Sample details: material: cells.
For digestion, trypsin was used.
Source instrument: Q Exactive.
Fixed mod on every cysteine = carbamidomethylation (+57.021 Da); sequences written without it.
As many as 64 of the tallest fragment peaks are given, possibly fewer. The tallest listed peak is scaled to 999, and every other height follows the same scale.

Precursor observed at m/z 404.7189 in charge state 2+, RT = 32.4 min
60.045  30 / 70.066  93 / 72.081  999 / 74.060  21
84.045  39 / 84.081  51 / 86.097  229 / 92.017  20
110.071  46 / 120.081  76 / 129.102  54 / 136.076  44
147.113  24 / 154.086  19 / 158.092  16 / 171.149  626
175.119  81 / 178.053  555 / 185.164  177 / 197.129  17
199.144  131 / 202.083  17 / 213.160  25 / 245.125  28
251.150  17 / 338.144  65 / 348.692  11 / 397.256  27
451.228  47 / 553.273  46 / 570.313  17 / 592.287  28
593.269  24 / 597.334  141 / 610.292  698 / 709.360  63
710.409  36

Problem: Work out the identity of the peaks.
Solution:
  175.119 y1 +R
  553.273 y5
  610.292 y6 +G
  709.360 y7 +V
  199.144 b2 +VV
  158.092 y1-NH3
  245.125 y2-NH3
  592.287 y6-H2O
  593.269 y6-NH3
  171.149 a2
  202.083 internal-GGS
  60.045 imm(S)
  72.081 imm(V)
  120.081 imm(F)

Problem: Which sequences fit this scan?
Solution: VVGGSFSR, 99%